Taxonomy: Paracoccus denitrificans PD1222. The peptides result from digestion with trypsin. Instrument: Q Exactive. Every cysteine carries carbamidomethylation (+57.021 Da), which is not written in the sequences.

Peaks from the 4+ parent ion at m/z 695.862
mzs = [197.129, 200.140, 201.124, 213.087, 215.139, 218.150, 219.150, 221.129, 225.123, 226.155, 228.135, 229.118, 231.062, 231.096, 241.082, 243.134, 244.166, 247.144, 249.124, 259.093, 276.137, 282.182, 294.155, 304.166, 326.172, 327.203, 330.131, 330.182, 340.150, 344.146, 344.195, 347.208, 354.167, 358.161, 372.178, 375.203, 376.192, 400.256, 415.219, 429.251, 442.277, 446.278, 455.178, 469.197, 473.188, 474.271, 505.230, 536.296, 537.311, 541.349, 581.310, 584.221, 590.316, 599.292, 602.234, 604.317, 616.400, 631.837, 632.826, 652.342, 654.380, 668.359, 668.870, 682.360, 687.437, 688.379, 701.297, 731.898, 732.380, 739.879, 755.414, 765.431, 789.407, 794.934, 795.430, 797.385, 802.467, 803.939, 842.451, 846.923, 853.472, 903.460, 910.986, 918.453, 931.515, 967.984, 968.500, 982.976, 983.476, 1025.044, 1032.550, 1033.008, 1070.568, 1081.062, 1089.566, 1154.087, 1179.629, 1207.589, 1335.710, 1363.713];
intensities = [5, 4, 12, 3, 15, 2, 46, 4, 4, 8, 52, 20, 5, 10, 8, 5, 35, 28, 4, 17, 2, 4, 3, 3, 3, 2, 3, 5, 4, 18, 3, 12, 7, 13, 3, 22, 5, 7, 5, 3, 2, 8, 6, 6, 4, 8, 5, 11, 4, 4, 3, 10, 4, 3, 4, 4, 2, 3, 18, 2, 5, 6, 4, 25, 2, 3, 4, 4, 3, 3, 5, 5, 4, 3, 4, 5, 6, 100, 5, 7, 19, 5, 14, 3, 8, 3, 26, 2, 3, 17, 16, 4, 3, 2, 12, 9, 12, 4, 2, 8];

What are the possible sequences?
1) GAVFVEELDDVPSDRPVIFSAHGVPK [99%]

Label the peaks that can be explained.
197.13	int. VP
200.14	a3
201.12	int. VE-CO
215.14	int. EL-CO
219.15	int. VF-CO
225.12	int. EL-H2O
226.16	y2-H2O
228.14	b3
229.12	int. VE
231.06	int. DD
231.10	int. EE-CO
241.08	int. EE-H2O
243.13	int. EL
244.17	y2
247.14	int. VF
259.09	int. EE
294.16	int. HGV
330.13	int. DDV
340.15	int. VEE-H2O
344.15	int. LDD
347.21	a4
354.17	int. EEL-H2O
358.16	int. VEE
372.18	int. EEL
375.20	b4
400.26	y4
446.28	a5
473.19	int. ELDD
474.27	b5
505.23	int. FVEE
536.30	y15³⁺
537.31	y5
652.34	int. PSDRPV
654.38	y12²⁺
755.41	y14²⁺
794.93	y15-H2O²⁺
795.43	y15-NH3²⁺
803.94	y15²⁺
842.45	y8
853.47	y16²⁺
910.99	y17²⁺
968.50	y18²⁺
1025.04	y19²⁺
1089.57	y20²⁺
1154.09	y21²⁺

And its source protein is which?
4-hydroxy-3-methylbut-2-enyl diphosphate reductase (ispH, A1B842), residues 59 to 84.

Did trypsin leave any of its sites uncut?
Missed sites: 0.

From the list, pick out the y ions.
y2, y4, y5, y8, y12, y14, y15, y16, y17, y18, y19, y20 and y21.